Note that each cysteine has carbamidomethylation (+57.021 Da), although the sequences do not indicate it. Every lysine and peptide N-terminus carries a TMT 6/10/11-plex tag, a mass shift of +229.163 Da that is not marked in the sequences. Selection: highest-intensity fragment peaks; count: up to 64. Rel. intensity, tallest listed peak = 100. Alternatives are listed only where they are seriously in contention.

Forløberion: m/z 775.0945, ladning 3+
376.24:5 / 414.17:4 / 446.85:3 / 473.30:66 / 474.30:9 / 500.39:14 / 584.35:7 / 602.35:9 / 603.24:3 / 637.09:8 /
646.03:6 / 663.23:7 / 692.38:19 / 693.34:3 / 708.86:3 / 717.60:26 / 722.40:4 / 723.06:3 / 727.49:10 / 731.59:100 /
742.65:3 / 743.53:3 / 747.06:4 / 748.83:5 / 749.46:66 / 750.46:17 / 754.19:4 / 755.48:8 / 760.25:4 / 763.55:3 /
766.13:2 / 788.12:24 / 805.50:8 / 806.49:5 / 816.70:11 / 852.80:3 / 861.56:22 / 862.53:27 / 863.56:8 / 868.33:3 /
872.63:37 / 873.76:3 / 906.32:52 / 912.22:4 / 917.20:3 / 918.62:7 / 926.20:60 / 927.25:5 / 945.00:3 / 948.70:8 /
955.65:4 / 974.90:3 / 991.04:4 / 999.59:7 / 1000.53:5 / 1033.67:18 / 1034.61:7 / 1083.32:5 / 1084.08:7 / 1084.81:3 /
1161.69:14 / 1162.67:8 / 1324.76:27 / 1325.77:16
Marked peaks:
ion	m/z
b10 2+	731.59
y2	473.30
y4	749.46
b13 2+	926.20
y5	862.53
b9	1324.76
b11 2+	788.12
b12 2+	861.56
b4	692.38
b7	1033.67
y4 isotope	750.46
b9 isotope	1325.77
b8	1161.69
y6 2+	500.39
y11 2+	816.70
y3	602.35
y2 isotope	474.30
y5 isotope	863.56
y8-H2O 2+	637.09
b5	805.50
b7 isotope	1034.61
b6	918.62
y3-H2O	584.35
y6	999.59
y8 2+	646.03
y1	376.24
y6 isotope	1000.53
b5 isotope	806.49
y14 2+	991.04
b10-H2O 2+	722.40
b2	414.17
y13 2+	955.65
b4 isotope	693.34
y3 isotope	603.24
Candidate: LAYDILDQYHIFEPK
Assignment confidence: 99%
Mods: only the fixed ones
Theoretical neutral mass: 2322.2666 Da
Precursor mass error: -2.1 ppm
Intensity explained: 72%
Backbone bonds with an ion: 13 of 14
Neutral mass: 2322.262 Da

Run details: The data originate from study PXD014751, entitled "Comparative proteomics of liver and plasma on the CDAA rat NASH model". This sample is of Rattus norvegicus origin. The sample: strain: Han Wistar (RjHan:WI); time: 12 weeks on diet; diet: CDAA and CSAA animals mixed in one TMT plex. Enzymatic digestion was performed using trypsin. The fragmentation method was CID, and the measurements were made on Orbitrap Fusion Lumos. Fragments were measured at unit resolution, so match them within 0.5 m/z.